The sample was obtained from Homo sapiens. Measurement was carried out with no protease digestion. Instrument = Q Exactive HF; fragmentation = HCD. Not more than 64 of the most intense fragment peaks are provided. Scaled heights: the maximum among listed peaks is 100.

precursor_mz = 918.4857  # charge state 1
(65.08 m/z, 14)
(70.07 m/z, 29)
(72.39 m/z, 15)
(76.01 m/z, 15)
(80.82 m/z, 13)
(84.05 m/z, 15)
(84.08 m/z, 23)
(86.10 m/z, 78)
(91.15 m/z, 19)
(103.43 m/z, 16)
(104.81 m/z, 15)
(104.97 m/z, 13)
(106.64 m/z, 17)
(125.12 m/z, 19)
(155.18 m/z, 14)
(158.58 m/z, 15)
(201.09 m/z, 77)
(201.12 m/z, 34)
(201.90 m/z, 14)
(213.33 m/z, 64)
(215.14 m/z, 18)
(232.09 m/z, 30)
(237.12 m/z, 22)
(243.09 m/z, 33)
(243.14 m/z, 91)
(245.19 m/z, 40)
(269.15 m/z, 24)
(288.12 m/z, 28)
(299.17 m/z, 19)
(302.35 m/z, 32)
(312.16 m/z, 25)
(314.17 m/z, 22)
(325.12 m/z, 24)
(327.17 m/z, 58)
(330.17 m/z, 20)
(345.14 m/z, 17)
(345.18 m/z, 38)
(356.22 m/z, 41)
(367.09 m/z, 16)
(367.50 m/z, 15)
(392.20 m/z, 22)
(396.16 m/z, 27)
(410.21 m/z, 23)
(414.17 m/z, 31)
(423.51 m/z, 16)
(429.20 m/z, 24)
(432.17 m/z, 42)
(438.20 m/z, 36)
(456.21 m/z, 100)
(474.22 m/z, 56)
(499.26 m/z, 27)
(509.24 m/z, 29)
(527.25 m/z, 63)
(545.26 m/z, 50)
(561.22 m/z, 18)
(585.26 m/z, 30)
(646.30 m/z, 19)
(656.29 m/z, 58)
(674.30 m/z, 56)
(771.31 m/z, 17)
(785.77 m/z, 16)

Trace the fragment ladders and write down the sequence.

With a charge of 1+, the precursor at m/z 918.4857 amounts to 917.478 Da as a neutral molecule.

Reading from the N-terminal end, the b series starts at a proton (1.007):
b2 201.09: +200.08 = a gap consistent with A + E
b3 288.12: +87.03 = S
b4 345.14: +57.02 = G
b5 432.17: +87.03 = S
b6 545.26: +113.09 = L/I
b7 674.30: +129.04 = E
From the final b ion to the whole peptide (MH+ minus water): 226.18 = a gap consistent with L/I + L/I

So far the sequence reads [gap 200.08]SGSLE[gap 226.18], with masses in place of the unread parts. I and L are not distinguished.

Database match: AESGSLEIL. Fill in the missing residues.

200.08: AE, 200.080 by calculation
226.18: IL, 226.168 by calculation
Peptide mass: 917.471 Da (calculated).

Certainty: 99%
Fragment matches: E-H2O immonium 84.05, L/I immonium 86.10, b2 201.09, internal SGS 232.09, y2 245.19, b3 288.12, internal SLE-H2O 312.16, internal SLE 330.17, b4 345.14, internal SGSL 345.18, y3-H2O 356.22, b5-H2O 414.17, b5 432.17, b6-H2O 527.25, b6 545.26, b7-H2O 656.29, b7 674.30